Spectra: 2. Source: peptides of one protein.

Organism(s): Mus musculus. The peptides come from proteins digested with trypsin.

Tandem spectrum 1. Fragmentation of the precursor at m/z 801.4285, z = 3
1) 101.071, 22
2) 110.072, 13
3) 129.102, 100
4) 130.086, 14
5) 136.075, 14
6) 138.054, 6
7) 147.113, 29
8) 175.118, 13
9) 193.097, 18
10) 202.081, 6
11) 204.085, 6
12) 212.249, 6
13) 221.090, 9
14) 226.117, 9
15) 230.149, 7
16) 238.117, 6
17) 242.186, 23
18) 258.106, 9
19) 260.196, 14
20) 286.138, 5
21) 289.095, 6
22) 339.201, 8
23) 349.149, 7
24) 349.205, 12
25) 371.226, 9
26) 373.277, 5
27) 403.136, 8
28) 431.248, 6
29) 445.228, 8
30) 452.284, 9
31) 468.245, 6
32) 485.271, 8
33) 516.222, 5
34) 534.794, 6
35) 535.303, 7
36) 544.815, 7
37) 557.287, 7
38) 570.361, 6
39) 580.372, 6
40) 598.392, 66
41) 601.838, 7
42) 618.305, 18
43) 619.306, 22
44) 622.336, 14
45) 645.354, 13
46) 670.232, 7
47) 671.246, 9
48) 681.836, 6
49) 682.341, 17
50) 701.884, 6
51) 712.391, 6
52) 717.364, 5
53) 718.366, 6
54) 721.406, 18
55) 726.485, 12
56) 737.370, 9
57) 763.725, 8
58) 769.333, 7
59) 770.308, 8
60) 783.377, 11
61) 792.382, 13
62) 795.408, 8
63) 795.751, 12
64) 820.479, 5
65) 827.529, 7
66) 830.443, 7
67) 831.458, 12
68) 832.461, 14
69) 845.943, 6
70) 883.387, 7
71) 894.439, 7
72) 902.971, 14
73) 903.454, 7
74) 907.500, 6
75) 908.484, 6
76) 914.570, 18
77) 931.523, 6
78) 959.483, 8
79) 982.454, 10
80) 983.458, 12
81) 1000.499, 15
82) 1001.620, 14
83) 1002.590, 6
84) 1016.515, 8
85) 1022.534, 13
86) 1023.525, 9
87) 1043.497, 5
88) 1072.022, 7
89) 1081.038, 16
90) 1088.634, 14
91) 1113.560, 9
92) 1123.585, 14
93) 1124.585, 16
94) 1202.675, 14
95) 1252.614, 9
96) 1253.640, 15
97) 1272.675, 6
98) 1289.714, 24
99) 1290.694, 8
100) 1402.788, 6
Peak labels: 147.11 y1 | 260.20 y2 | 373.28 y3 | 598.39 y6 | 726.49 y7 | 827.53 y8 | 914.57 y9 | 1088.63 y11 | 544.82 y11 2+ | 1202.68 y12 | 601.84 y12 2+ | 1289.71 y13 | 645.35 y13 2+ | 1402.79 y14 | 845.94 y16 2+ | 902.97 y17 2+ | 1016.52 y19 2+ | 1081.04 y20 2+ | 242.19 b2 | 371.23 b3 | 485.27 b4 | 712.39 b6 | 1000.50 b8 | 1113.56 b9 | 557.29 b9 2+ | 129.10 y1-H2O | 130.09 y1-NH3 | 1272.68 y13-NH3 | 468.25 b4-NH3 | 983.46 b8-NH3 | 894.44 b16-NH3 2+ | 795.75 precursor-NH3 3+ | 226.12 internal PGA | 339.20 internal PGAL | 403.14 internal NC(cam)Q | 452.28 internal PGALL | 516.22 internal INC(cam)Q | 101.07 immonium Q
Best hit: LKENINC(cam)QLSNSSSTKPGALLK
Estimated probability: 0.99
Could also be: n/a

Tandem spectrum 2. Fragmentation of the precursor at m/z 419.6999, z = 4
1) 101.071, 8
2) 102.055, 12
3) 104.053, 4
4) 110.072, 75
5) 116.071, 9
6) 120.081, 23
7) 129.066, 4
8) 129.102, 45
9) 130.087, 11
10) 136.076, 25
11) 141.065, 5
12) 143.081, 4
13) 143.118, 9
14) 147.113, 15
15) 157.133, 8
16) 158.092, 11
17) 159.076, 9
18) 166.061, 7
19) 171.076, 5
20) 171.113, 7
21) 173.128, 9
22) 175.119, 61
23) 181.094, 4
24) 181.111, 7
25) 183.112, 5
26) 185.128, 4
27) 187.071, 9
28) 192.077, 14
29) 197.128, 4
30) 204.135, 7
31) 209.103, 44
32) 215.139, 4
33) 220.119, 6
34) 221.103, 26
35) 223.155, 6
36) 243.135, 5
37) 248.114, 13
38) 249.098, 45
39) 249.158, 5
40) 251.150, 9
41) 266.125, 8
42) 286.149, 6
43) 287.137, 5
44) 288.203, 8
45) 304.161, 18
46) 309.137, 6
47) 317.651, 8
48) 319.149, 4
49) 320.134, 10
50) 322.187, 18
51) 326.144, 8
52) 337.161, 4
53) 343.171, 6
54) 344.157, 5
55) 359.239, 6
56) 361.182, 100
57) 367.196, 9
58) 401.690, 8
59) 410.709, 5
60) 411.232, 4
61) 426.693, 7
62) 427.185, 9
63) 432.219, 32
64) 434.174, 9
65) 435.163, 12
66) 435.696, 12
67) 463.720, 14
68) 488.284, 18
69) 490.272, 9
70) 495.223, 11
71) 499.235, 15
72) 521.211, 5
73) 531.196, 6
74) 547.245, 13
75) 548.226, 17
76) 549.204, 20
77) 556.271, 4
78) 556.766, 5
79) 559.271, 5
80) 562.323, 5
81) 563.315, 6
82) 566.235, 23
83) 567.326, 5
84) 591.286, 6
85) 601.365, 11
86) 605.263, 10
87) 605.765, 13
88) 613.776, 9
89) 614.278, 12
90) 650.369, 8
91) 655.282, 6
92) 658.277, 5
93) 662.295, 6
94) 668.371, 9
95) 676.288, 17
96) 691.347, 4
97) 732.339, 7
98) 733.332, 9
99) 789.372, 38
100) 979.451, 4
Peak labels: 175.12 y1 | 304.16 y2 | 361.18 y3 | 181.09 y3 2+ | 432.22 y4 | 547.25 y5 | 676.29 y6 | 789.37 y7 | 463.72 y8 2+ | 499.24 y9 2+ | 266.13 b2 | 337.16 b3 | 566.24 b5 | 158.09 y1-NH3 | 286.15 y2-H2O | 287.14 y2-NH3 | 343.17 y3-H2O | 344.16 y3-NH3 | 658.28 y6-H2O | 979.45 y9-H2O | 248.11 b2-H2O | 249.10 b2-NH3 | 319.15 b3-H2O | 320.13 b3-NH3 | 434.17 b4-H2O | 435.16 b4-NH3 | 549.20 b5-NH3 | 662.30 b6-NH3 | 732.34 b7-H2O | 733.33 b7-NH3 | 435.70 b8-NH3 2+ | 556.27 b10-H2O 2+ | 613.78 b11-H2O 2+ | 614.28 b11-NH3 2+ | 101.07 a1 | 129.07 internal AG | 157.13 internal IA-CO | 159.08 internal AD-CO | 185.13 internal IA | 187.07 internal AD | 209.10 internal HA | 215.14 internal LE-CO | 223.16 internal HL-CO | 243.14 internal LE | 251.15 internal HL | 322.19 internal IAH | 495.22 internal HLED | 102.06 immonium E | 110.07 immonium H
Best hit: QHADNIAHLEDAGER
Estimated probability: 0.99
Could also be: n/a

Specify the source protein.
Tripartite motif-containing protein 14 (Trim14, Q8BVW3).

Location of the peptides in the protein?
QHADNIAHLEDAGER (83-97), LKENINCQLSNSSSTKPGALLK (229-250).

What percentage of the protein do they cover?
Of the 440 residues in the protein, the peptides cover 37, or 8%.